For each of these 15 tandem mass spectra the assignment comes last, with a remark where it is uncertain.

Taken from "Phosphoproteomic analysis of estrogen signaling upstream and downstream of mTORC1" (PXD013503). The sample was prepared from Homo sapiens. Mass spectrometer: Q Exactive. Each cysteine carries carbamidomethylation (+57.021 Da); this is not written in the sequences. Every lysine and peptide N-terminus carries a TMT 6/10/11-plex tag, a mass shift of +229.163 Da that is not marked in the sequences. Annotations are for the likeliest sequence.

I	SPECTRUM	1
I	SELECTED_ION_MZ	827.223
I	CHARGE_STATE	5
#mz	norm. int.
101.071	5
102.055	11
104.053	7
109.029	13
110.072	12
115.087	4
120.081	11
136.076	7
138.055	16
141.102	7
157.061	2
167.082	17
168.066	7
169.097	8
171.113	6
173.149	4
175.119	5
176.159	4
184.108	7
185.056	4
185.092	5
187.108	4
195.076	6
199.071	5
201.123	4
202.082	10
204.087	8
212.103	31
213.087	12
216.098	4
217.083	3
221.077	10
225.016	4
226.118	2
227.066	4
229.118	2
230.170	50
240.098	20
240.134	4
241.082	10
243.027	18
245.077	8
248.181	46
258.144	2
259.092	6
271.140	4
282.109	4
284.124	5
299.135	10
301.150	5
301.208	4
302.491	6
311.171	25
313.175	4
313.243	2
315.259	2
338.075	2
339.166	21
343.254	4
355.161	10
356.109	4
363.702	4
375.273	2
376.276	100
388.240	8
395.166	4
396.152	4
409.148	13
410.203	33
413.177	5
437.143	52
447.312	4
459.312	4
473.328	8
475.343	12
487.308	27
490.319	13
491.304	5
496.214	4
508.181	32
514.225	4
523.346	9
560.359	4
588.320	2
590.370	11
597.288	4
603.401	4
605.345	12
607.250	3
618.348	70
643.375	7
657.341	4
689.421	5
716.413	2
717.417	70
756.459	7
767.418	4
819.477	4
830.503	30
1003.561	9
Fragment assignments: no ion series assigned
First choice: unidentified

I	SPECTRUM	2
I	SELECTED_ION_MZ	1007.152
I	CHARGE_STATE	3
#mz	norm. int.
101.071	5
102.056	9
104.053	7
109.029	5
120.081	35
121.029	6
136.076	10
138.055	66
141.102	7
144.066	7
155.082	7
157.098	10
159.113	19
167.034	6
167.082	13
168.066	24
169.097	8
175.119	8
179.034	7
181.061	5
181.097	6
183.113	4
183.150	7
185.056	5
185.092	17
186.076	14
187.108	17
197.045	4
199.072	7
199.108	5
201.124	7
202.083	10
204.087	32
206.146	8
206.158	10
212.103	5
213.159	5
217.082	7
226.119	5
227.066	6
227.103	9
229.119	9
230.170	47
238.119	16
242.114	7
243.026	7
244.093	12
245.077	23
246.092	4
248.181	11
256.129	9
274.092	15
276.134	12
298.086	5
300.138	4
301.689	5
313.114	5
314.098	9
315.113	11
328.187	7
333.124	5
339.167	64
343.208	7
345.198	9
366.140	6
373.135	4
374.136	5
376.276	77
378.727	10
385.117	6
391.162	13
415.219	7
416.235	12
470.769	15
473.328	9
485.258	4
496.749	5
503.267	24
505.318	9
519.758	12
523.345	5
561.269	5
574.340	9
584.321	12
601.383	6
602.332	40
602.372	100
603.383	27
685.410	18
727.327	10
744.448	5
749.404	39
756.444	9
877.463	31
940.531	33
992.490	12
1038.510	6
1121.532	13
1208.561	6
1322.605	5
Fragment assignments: no ion series assigned
First choice: none found

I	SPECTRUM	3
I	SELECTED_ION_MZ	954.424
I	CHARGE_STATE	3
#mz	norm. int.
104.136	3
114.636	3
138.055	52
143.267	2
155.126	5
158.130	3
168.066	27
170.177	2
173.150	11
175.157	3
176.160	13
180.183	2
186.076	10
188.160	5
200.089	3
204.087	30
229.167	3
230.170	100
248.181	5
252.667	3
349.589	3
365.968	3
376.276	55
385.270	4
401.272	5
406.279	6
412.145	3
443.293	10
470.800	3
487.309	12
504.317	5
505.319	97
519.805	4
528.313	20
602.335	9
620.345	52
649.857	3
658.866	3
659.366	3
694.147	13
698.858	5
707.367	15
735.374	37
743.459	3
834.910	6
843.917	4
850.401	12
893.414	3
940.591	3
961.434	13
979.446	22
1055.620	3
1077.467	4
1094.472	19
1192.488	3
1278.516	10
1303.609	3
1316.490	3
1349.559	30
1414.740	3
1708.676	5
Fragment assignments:
230.170,tag ion
505.319,y2
376.276,y1
620.345,y3
735.374,y4
1349.559,y10-H3PO4
979.446,y6
528.313,b7^2
1094.472,y7
707.367,b10^2
961.434,y6-H2O
850.401,y5
487.309,y2-H2O
1278.516,y9-H3PO4
443.293,b2
602.335,y3-H2O
406.279,b5^2
834.910,b13-H3PO4^2
698.858,b10-NH3^2
940.591,b6
1055.620,b7
649.857,b9^2
470.800,b6^2
First choice: GRLVREDENDAS[Phospho]DDEDDDEK selected as M+1 [0.99]
Explained intensity: 67%

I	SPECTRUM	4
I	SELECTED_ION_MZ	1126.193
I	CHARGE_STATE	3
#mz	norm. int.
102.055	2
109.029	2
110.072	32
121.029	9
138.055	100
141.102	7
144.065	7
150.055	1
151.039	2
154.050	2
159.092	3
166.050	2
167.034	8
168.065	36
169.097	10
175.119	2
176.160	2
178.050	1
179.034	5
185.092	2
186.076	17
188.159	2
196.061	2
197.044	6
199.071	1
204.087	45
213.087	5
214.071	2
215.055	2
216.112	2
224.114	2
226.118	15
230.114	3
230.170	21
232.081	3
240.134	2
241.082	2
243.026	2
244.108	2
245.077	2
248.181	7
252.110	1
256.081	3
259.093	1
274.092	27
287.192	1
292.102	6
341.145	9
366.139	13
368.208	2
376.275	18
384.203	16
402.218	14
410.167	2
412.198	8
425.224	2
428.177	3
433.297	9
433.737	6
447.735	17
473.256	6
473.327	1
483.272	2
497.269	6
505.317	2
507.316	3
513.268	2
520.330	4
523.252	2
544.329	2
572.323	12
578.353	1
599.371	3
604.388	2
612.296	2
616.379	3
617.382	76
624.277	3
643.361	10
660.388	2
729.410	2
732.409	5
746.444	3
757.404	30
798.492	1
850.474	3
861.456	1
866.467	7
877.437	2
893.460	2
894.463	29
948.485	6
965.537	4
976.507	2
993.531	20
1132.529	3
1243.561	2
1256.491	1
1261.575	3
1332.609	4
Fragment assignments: no ion series assigned
First choice: not identified

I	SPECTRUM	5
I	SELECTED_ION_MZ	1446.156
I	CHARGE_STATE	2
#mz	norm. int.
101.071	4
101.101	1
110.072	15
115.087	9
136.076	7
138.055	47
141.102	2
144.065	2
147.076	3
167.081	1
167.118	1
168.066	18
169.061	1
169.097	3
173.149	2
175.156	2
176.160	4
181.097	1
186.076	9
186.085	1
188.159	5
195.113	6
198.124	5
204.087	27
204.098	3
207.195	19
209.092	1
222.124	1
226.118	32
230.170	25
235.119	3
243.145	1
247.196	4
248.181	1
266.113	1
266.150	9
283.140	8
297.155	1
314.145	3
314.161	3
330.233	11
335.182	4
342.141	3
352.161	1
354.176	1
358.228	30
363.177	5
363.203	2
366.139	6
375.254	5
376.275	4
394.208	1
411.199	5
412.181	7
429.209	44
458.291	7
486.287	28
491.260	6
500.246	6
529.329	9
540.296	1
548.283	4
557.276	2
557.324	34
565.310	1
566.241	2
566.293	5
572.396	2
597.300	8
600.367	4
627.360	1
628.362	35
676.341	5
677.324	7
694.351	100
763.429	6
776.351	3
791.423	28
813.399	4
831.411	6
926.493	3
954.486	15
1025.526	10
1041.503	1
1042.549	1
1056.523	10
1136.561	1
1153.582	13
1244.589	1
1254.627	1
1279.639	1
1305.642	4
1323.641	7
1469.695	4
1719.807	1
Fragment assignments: no ion series assigned
First choice: unidentified

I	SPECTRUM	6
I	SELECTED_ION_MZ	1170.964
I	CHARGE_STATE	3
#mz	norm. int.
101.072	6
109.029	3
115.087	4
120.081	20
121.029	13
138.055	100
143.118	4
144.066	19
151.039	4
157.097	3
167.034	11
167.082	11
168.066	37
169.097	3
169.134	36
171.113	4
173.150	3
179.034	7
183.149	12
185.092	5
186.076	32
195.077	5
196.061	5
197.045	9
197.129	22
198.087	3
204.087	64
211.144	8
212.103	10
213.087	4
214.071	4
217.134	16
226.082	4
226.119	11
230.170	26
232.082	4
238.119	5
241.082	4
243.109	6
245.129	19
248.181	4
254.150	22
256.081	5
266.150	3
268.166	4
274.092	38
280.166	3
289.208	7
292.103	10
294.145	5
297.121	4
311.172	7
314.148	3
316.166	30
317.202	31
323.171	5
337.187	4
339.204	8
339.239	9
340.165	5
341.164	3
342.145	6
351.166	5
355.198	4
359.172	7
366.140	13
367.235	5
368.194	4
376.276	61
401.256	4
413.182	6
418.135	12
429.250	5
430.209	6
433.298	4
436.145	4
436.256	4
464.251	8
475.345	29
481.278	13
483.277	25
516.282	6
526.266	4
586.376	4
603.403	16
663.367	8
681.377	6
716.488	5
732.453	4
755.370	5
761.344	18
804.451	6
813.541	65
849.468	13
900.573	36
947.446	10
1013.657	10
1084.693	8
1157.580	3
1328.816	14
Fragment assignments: no ion series assigned
First choice: unassigned

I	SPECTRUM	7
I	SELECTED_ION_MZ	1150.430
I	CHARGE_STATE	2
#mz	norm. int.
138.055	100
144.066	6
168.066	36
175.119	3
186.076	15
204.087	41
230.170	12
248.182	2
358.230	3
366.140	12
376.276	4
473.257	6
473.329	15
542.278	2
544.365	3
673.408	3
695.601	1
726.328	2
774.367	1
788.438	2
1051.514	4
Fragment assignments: no ion series assigned
First choice: unidentified

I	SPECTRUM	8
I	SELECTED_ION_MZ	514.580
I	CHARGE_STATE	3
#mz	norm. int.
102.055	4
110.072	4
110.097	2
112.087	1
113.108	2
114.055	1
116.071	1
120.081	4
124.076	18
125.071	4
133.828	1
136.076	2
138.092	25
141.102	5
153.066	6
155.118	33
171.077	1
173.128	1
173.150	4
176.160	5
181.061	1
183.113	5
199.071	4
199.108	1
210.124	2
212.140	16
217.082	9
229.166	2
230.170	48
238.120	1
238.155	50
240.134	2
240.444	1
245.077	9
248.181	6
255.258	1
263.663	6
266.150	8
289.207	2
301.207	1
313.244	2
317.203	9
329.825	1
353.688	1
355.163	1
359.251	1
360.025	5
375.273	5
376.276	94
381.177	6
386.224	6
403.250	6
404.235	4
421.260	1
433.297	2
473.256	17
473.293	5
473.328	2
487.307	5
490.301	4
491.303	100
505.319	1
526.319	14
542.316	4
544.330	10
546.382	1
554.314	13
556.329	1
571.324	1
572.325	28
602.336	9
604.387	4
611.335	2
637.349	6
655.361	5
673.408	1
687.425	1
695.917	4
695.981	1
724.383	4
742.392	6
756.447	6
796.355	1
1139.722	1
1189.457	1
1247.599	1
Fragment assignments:
491.303,y2
376.276,y1
230.170,tag ion
572.325,b4-H3PO4
473.256,b3-H3PO4
317.203,b1
386.224,b2-H2O
473.293,y2-H2O
404.235,b2
604.387,y3
289.207,a1
359.251,y1-NH3
673.408,y4-H3PO4
First choice: SSS[Phospho]VTS[Phospho]IDK [0.60] / SSS[Phospho]VT[Phospho]SIDK [0.20] / SSSVT[Phospho]S[Phospho]IDK [0.10]
The site of the modification is ambiguous.

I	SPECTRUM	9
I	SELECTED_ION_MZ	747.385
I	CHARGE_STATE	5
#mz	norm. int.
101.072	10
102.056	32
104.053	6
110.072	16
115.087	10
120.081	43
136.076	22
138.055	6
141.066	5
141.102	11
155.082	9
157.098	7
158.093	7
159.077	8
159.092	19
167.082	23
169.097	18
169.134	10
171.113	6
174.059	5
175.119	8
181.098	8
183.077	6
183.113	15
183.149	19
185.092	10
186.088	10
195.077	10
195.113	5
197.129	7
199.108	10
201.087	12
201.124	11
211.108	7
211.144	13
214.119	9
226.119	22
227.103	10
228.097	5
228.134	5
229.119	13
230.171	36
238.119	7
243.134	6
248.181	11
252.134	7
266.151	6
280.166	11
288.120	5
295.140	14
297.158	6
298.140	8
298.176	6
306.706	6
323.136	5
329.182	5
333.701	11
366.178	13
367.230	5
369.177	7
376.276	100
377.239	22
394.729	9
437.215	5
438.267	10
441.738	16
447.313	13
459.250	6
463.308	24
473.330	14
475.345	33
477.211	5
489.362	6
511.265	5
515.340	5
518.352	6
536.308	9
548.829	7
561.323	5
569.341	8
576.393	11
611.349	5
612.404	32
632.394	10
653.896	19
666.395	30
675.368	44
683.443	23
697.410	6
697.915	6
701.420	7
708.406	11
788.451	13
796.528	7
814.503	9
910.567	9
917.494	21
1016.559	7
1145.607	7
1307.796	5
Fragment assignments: no ion series assigned
First choice: none found

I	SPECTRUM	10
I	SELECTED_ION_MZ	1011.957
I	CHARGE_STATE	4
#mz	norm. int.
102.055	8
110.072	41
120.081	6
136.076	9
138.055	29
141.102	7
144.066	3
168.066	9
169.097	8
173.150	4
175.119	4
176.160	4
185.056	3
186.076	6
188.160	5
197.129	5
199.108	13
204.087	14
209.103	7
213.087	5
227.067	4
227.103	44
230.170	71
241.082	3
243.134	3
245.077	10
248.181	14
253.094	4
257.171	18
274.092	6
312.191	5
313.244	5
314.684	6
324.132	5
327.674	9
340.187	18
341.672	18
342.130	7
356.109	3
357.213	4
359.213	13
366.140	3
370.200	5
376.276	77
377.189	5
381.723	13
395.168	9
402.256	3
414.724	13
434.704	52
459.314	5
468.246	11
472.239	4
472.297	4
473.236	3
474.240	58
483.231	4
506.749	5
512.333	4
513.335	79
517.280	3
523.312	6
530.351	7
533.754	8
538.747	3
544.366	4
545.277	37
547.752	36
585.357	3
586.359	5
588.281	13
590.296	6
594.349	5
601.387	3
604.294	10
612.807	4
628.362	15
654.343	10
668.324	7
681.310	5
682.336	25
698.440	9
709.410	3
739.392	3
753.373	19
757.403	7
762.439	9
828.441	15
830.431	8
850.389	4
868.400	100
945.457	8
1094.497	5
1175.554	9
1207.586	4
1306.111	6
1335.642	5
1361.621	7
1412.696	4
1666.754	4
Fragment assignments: no ion series assigned
First choice: none found

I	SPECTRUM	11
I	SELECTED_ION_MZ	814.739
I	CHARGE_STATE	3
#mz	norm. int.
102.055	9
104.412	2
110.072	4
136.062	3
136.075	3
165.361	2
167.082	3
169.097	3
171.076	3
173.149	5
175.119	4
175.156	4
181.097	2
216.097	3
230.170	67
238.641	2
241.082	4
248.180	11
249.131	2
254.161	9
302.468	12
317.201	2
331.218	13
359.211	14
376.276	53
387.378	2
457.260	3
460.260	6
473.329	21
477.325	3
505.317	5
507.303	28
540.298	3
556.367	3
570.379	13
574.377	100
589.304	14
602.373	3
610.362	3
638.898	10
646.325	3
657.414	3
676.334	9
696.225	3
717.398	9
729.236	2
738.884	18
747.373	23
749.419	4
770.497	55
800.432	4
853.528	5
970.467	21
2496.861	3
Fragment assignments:
574.377,y3
230.170,tag ion
770.497,y5
376.276,y1
747.373,b5
970.467,b8-H3PO4
589.304,b3
359.211,b1
331.218,a1
638.898,y10-H3PO4^2
676.334,b4
102.055,E immonium
254.161,int. PR
460.260,b2
853.528,y6-H3PO4
477.325,y2
556.367,y3-H2O
169.097,int. AP
First choice: ETESAPGS[Phospho]PRAVT[Phospho]PVPTK [0.99]
Explained intensity: 67%

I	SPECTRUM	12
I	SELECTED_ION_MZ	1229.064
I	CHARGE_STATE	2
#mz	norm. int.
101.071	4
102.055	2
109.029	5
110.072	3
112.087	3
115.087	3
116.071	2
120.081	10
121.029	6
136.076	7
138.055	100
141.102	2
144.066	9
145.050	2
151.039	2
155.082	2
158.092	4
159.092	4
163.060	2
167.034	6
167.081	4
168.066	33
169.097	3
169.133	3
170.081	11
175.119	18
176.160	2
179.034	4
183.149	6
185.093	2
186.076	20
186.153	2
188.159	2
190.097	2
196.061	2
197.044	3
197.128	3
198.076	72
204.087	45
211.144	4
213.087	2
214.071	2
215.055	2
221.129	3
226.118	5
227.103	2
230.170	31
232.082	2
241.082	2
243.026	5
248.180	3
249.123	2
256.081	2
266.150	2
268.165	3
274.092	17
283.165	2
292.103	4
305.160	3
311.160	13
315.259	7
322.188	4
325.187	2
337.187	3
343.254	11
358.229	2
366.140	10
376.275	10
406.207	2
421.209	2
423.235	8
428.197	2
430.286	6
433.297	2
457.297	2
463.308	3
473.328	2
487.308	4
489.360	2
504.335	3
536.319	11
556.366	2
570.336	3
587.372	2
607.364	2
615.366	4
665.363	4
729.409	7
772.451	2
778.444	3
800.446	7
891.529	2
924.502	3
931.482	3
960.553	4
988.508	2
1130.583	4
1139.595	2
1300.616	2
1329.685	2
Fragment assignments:
230.170,tag ion
175.119,y1
343.254,b1
536.319,y4
120.081,F immonium
423.235,y3
800.446,b6
315.259,a1
729.409,b5
430.286,b2
158.092,y1-NH3
615.366,b4
665.363,y5
101.071,Q immonium
322.188,y2
487.308,b3
960.553,y8-H3PO4
931.482,b7
305.160,y2-NH3
778.444,y6
112.087,R-NH3 immonium
587.372,a4
891.529,y7
1300.616,b11-H3PO4
406.207,y3-NH3
102.055,E immonium
772.451,a6
988.508,b8
First choice: LSGQNAMGS[Phospho]QDS[Phospho]LLEITFR selected as M+1 [0.99]
Explained intensity: 25%

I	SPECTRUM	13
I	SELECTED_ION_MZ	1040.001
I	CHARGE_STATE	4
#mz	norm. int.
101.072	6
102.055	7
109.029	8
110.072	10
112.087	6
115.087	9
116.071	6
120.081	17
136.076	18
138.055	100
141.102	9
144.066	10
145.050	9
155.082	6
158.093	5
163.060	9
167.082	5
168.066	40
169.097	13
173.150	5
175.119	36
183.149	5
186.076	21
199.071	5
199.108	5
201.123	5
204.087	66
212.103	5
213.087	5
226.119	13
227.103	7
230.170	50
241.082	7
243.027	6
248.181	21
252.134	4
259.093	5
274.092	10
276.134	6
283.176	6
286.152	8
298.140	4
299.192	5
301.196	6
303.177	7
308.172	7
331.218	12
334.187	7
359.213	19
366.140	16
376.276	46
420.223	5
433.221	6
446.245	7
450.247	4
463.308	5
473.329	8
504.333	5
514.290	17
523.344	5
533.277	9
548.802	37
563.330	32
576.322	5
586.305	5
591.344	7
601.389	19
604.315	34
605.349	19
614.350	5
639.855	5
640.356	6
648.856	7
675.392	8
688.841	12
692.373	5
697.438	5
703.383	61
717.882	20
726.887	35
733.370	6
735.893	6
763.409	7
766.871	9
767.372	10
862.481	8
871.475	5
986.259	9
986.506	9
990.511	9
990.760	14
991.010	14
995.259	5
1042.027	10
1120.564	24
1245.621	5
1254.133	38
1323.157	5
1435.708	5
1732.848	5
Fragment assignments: no ion series assigned
First choice: no reliable match

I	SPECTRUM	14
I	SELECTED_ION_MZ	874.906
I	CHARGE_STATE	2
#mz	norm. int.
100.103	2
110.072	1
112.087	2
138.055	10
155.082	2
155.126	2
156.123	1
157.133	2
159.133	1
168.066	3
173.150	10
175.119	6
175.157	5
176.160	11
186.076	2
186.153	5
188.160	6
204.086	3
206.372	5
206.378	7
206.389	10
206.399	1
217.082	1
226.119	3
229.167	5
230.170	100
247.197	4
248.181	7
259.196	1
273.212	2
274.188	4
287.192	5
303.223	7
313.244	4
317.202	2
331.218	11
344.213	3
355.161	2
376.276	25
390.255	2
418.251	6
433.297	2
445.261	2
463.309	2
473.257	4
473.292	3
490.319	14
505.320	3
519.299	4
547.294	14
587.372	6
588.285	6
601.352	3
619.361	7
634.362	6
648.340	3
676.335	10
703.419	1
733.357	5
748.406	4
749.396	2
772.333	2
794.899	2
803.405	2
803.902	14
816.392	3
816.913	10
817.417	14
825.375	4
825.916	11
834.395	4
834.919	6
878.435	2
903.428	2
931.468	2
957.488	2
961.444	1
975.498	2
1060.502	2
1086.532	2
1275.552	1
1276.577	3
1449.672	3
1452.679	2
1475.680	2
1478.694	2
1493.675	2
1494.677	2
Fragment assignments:
230.170,tag ion
376.276,y1
490.319,y2
547.294,b3
331.218,b1
825.916,precursor-H3PO4^2
676.335,b4
619.361,y3
303.223,a1
418.251,b2
733.357,b5
519.299,a3
748.406,y4
648.340,a4
473.292,y2-NH3
601.352,y3-H2O
816.392,b6-H2O
975.498,y7-H3PO4
390.255,a2
903.428,b7-H3PO4
1275.552,b10-H3PO4
First choice: TSEEGTS[Phospho]EENK [0.98]
Explained intensity: 48%

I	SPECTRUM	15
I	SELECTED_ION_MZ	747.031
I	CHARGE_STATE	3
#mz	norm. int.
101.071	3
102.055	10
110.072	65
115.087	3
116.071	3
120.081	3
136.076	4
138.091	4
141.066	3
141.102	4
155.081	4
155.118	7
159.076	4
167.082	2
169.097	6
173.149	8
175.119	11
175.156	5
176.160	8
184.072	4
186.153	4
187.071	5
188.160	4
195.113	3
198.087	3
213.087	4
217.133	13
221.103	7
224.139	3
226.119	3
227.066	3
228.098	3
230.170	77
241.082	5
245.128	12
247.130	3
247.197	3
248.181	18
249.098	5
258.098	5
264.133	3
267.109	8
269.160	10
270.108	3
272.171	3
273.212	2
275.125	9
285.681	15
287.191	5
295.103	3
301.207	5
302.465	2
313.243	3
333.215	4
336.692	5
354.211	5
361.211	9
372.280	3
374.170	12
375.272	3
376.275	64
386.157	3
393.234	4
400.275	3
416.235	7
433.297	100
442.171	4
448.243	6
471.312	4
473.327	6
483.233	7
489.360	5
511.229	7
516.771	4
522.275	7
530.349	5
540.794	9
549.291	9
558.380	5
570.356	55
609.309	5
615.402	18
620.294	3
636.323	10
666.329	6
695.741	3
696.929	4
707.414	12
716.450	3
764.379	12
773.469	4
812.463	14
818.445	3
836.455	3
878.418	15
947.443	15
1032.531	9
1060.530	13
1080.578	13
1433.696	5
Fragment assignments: no ion series assigned
First choice: unidentified